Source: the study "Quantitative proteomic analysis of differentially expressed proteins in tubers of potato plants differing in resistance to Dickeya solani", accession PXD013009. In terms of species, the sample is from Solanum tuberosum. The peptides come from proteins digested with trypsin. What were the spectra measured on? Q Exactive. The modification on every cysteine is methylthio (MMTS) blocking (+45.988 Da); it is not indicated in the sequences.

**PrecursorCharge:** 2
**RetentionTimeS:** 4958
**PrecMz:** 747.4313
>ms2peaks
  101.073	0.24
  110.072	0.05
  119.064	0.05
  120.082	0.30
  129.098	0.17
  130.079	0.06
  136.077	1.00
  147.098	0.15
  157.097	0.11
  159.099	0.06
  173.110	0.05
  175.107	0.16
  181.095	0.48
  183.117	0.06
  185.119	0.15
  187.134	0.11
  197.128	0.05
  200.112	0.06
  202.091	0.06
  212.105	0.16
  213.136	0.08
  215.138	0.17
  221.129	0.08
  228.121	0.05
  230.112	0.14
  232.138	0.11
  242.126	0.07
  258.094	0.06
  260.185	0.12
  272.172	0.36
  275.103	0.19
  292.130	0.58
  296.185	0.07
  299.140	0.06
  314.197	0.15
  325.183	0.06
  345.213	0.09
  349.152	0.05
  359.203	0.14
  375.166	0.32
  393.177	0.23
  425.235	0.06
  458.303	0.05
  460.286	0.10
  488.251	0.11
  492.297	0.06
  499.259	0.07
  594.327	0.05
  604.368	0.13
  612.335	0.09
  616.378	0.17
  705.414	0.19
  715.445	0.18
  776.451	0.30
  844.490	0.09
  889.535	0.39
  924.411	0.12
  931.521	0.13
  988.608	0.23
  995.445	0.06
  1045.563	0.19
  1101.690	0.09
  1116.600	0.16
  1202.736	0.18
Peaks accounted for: 604.368 [y6], 705.414 [y7], 776.451 [y8], 889.535 [y9], 988.608 [y10], 1101.690 [y11], 1202.736 [y12], 292.130 [b2], 393.177 [b3], 275.103 [b2-NH3], 375.166 [b3-H2O], 488.251 [b4-H2O], 230.112 [internal-ATG], 136.077 [imm(Y)]
Plausible peptides: {"YQTLVIATGSTVLK": "confident, 99%"}
Modified residues: none | Molecular formula: C68H116N16O21 | Calculated monoisotopic mass: 1492.8501 Da | Precursor error: -1.4 ppm | Share of listed intensity explained: 41% | Cleavages seen: 7 of 13 | Precursor neutral mass: 1492.848 Da | Stretches of unproven order: Y1-Q2, G9-K14
Looks chimeric with: FTQANSEVSALLGR/2 at m/z 746.89, with 616.378 [y6], 715.445 [y7], 844.490 [y8], 931.521 [y9], 1045.563 [y10], 1116.600 [y11]